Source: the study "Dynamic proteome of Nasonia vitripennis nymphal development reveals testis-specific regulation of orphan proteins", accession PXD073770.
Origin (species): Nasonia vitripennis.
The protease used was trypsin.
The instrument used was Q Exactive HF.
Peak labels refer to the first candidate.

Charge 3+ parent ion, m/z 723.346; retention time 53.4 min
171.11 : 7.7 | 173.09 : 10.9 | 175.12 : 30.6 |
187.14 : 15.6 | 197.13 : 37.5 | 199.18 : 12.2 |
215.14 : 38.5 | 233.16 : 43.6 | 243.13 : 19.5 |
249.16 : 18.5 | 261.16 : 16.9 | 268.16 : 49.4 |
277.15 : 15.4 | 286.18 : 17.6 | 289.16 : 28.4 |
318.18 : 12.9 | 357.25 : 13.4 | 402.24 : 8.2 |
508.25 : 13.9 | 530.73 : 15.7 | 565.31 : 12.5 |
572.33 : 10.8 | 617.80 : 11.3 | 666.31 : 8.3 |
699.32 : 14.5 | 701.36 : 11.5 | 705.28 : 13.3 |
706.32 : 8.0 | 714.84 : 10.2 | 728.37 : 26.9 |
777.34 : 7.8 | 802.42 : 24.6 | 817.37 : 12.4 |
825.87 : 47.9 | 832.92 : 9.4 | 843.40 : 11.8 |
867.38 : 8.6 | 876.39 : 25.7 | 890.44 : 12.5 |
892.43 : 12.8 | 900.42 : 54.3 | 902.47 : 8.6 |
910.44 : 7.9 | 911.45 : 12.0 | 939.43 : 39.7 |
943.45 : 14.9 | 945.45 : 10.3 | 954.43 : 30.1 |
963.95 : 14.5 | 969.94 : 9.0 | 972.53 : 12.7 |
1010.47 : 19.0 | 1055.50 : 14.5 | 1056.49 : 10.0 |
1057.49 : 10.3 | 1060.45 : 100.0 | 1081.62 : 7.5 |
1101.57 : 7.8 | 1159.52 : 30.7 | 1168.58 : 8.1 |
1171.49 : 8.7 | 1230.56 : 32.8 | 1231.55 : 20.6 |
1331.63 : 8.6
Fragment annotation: 175.12 -> y1 +R, 666.31 -> y5, 1010.47 -> y8 +DKT, 777.34 -> y13^2+, 825.87 -> y14^2+ +P, 876.39 -> y15^2+ +T, 954.43 -> y17^2+ +GV, 261.16 -> b2 +FL, 318.18 -> b3 +G, 817.37 -> y14-17^2+, 867.38 -> y15-18^2+, 945.45 -> y17-18^2+, 233.16 -> a2
Suggested sequence: FLGVTPNEGNEDKTW(+15.99)TSTR - 35%